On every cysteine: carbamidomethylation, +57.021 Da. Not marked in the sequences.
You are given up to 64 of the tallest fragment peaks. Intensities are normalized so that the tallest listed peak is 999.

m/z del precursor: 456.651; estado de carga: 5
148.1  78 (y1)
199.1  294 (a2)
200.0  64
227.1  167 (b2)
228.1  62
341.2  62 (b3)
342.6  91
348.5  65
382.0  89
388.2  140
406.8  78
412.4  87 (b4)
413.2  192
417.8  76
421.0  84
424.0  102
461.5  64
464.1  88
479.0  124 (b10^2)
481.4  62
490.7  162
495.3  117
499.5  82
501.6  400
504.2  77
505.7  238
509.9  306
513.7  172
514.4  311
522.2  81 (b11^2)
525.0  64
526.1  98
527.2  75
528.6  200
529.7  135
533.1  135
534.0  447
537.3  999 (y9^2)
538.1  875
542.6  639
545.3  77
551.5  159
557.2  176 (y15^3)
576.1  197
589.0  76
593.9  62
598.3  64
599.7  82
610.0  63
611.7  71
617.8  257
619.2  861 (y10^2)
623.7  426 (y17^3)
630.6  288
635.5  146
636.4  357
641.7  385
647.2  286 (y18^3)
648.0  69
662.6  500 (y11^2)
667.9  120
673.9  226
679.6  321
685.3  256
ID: IINAAKGSSNSYAIKKKDELE (99%)
Explained intensity: 31%
Backbone bonds with an ion: 8 of 20
Measured neutral mass: 2278.219 Da

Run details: The biological material was derived from Schizosaccharomyces pombe OY26. Digestion was done with Glu-C. Spectra from LTQ Orbitrap Elite, fragmentation method CID. Fragment m/z values are accurate only to about 0.5.